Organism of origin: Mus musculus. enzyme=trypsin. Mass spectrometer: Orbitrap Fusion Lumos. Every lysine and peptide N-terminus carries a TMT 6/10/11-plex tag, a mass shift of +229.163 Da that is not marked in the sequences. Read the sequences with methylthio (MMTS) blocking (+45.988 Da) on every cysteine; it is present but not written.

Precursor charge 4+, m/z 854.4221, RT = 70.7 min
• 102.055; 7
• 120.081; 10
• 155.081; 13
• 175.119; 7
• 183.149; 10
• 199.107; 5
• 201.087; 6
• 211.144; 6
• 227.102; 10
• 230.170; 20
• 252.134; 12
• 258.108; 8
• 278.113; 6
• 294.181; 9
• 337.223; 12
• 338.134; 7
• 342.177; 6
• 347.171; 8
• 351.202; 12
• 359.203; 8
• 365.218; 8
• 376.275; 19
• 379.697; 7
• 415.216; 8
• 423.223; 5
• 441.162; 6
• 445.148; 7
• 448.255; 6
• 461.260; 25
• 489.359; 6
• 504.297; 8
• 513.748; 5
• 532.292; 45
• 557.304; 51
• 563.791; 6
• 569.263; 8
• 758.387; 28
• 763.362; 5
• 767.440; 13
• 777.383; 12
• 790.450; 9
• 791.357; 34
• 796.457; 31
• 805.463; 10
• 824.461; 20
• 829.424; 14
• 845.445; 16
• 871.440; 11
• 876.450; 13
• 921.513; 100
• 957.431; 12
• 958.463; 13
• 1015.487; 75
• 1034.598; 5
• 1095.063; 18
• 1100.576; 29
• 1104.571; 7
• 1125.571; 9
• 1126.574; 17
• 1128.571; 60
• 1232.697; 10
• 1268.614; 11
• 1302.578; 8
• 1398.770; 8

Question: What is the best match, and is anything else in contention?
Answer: GSGTPEAEGLPPVGPPPCPS[Phospho]PTLPGPLPTPSR
Reliability: very strong
Alternatives: n/a

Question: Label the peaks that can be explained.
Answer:
175.119,y1
359.203,y3
557.304,y5
767.440,y7
824.461,y8
921.513,y9
461.260,y9^2
1034.598,y10
1232.697,y12
532.292,b4
758.387,b6
829.424,b7
958.463,b8
1015.487,b9
1128.571,b10
342.177,y3-NH3
1398.770,y14-H3PO4
871.440,y17-H3PO4^2
1095.063,y22-H3PO4^2
504.297,a4
1100.576,a10
155.081,int GP
183.149,int LP-CO
199.107,int TP
201.087,int EA
211.144,int LP
227.102,int PE
252.134,int GPP
258.108,int AEG
294.181,int PPV
351.202,int PPVG
365.218,int GLPP
441.162,int PPPC
448.255,int PPVGP
102.055,imm E
230.170,intact tag

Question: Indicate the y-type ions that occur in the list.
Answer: y1, y3, y5, y7, y8, y9, y10 and y12.

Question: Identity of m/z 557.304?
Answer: The ion at m/z 557.304 is y5, corresponding to the last 5 residues (PTPSR), charge 1+.

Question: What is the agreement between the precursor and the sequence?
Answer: The m/z should be 854.4224 in theory, so the error is -0.3 ppm.

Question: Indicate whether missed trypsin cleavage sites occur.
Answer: None were missed.